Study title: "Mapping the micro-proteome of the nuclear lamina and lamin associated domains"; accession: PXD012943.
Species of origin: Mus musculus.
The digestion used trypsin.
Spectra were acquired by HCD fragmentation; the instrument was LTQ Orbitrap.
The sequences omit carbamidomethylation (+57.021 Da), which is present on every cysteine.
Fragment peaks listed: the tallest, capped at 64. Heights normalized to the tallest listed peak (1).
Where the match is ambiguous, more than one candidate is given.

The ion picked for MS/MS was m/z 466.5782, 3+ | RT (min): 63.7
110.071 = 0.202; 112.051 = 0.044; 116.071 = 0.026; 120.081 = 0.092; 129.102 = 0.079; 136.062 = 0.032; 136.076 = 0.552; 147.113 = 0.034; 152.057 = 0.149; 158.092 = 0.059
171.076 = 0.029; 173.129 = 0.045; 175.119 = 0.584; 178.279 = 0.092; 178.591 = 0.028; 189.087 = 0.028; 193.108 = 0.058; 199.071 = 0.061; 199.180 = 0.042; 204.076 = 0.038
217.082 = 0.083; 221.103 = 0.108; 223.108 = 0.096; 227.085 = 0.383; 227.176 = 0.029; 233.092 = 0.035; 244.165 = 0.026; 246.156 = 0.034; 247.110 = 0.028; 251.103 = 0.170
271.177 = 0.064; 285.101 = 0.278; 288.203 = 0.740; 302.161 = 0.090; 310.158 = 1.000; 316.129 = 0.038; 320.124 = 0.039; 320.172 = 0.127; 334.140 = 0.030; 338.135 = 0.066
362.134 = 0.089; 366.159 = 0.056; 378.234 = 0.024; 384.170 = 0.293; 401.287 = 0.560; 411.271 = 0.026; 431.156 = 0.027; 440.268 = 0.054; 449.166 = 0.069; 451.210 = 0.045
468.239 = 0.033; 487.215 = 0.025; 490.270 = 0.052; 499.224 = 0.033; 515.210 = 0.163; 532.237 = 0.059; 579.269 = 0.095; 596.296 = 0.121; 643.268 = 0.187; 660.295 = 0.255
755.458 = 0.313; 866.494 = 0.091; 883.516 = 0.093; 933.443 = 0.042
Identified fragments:
175.119 → y1 +R
288.203 → y2 +L
401.287 → y3 +L
755.458 → y4 +K[Biotin]
378.234 → y4++
883.516 → y5 +Q
285.101 → b2 +HM[Oxidation]
384.170 → b3 +V
515.210 → b4 +M
643.268 → b5 +Q
499.224 → b6++ +K[Biotin]
158.092 → y1-NH3
271.177 → y2-NH3
866.494 → y5-NH3
221.103 → b2-CH4SO
320.172 → b3-CH4SO
366.159 → b3-H2O
451.210 → b4-CH4SO
579.269 → b5-CH4SO
933.443 → b6-CH4SO
487.215 → a4
199.180 → int. LL-CO
227.176 → int. LL
247.110 → int. M[Oxidation]V
110.071 → H immonium
Peptide: HM[Oxidation]VMQK[Biotin]LLR (probable)
Mods: oxidation on M2 and biotinylation on K6
Molecular formula: C60H104N18O14S3
Error: -1.0 ppm
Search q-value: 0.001
Order taken from the database: H1-M2